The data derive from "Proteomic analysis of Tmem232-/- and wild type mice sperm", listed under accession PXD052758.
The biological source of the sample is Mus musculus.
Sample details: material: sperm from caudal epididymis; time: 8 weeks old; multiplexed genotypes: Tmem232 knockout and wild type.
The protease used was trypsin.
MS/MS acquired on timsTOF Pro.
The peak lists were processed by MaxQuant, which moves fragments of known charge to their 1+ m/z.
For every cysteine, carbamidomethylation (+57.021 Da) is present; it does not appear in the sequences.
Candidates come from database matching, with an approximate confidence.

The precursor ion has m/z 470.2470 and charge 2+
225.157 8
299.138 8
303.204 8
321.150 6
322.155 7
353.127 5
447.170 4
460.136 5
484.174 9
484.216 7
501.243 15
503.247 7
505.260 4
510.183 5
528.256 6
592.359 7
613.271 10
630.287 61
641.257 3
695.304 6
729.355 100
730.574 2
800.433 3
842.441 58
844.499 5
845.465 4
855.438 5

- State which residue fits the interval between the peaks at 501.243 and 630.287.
  The difference is 129.044, which corresponds to glutamate (E), residue mass 129.043.

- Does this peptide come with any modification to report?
  Modifications to report: none.

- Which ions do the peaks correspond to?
  y3 +YYR	501.243
y4 +E	630.287
y5 +V	729.355
y6 +L	842.441
y2-NH3	321.150
y3-NH3	484.216
y4-NH3	613.271

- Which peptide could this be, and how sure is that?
  * PLVEYYR, probability 99%

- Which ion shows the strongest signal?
  m/z 729.355 is identified as y5, representing the last 5 residues (VEYYR), charge 1+.

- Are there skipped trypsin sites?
  None present.